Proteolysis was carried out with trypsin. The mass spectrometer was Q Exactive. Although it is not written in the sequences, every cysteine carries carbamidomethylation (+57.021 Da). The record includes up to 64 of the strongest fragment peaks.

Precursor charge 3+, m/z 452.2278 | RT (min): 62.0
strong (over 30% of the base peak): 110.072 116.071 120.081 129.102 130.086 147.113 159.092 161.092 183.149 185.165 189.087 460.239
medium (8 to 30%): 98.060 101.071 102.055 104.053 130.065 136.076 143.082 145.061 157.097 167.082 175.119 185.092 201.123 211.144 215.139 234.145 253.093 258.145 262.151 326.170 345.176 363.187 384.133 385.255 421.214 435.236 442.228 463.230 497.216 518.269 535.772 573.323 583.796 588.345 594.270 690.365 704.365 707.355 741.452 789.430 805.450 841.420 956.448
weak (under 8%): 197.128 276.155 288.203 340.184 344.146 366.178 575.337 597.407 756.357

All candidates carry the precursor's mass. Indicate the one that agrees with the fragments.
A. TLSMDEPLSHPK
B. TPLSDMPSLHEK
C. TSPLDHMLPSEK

It's C: TSPLDHMLPSEK. Matched b and y ion counts: 2 for A, 5 for B and 11 for C.

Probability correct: 0.99
Matched peaks:
- 102.055: imm E
- 104.053: imm M
- 110.072: imm H
- 129.102: y1-H2O+
- 130.086: y1-NH3+
- 147.113: y1+
- 161.092: a2+
- 189.087: b2+
- 258.145: a3+
- 276.155: y2+
- 326.170: internal PLD
- 345.176: y3-H2O+
- 363.187: y3+
- 366.178: internal LDH
- 384.133: internal DHM
- 421.214: y7++
- 442.228: y4-H2O+
- 460.239: y4+
- 463.230: internal PLDH
- 497.216: internal LDHM
- 573.323: y5+
- 583.796: y10++
- 594.270: internal PLDHM
- 704.365: y6+
- 707.355: internal PLDHML
- 841.420: y7+
- 956.448: y8+